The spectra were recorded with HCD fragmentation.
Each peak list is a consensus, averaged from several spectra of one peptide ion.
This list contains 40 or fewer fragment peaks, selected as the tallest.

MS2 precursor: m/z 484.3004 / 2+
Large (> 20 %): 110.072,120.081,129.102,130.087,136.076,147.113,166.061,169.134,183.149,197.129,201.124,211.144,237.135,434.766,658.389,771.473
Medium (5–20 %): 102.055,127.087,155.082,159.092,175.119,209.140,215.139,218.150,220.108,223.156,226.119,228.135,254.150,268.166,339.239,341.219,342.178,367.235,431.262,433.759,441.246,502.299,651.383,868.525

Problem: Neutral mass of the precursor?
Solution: By the relation M = (m/z − 1.00728) × 2, M is 966.586 Da.

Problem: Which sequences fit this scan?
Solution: VPIGVANVAK
ID confidence: confident, 99%

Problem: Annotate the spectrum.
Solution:
mz,ion
129.102,y1-H2O
130.087,y1-NH3
147.113,y1
169.134,a2
183.149,internal-PI-CO
197.129,b2
201.124,y2-NH3
211.144,internal-PI
218.150,y2
228.135,internal-GVA
268.166,internal-PIG
339.239,a4
341.219,internal-IGVA
342.178,internal-GVAN
367.235,b4
431.262,y4
434.766,y9++
502.299,y5
651.383,b7
658.389,y7
771.473,y8
868.525,y9